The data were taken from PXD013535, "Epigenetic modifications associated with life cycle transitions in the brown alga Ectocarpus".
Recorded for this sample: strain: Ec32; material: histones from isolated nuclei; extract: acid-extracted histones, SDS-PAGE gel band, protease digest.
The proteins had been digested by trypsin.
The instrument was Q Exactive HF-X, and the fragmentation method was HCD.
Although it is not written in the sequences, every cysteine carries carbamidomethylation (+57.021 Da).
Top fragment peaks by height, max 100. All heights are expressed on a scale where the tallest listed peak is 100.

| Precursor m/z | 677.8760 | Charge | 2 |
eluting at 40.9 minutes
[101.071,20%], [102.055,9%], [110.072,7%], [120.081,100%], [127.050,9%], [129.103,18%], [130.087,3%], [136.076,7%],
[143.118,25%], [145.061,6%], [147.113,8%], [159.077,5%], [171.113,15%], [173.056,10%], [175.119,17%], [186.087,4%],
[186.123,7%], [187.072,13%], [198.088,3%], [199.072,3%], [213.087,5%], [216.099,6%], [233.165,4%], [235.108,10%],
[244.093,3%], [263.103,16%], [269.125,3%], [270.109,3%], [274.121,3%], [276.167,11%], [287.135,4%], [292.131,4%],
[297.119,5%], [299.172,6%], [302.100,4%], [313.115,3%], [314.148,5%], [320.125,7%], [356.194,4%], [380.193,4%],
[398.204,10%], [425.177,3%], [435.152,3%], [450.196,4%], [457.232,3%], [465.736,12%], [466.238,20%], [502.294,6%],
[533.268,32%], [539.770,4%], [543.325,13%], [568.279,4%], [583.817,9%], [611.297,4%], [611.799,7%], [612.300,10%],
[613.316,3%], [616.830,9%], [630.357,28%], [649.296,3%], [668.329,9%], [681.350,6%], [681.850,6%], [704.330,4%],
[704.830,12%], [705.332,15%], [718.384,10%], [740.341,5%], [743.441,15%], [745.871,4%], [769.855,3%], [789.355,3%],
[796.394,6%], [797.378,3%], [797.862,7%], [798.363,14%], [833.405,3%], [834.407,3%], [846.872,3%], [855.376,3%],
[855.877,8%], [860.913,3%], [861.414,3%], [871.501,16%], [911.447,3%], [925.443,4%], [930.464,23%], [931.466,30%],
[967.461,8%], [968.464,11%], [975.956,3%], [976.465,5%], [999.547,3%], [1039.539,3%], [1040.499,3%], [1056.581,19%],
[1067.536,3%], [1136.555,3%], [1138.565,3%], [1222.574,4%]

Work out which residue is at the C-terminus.
Arginine, written R.

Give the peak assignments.
y1 +R = 175.119, y5 = 543.325, y6 +S = 630.357, y7 +I = 743.441, y8 +Q = 871.501, y10 +GQ = 1056.581, b2 +GL = 171.113, b3 +Q = 299.172, b4 +G = 356.194, y11-H2O++ = 583.817, b5-H2O = 466.238, a2 = 143.118, int QGQ = 314.148, imm. Q = 101.071

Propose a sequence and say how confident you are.
GLQGQQISPTAVR [99%]

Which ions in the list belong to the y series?
y1, y5, y6, y7, y8 and y10.

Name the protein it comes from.
Similar to U3 small nucleolar RNA interacting protein 2 (Esi_0199_0059, D7FPV1), residues 155 to 167.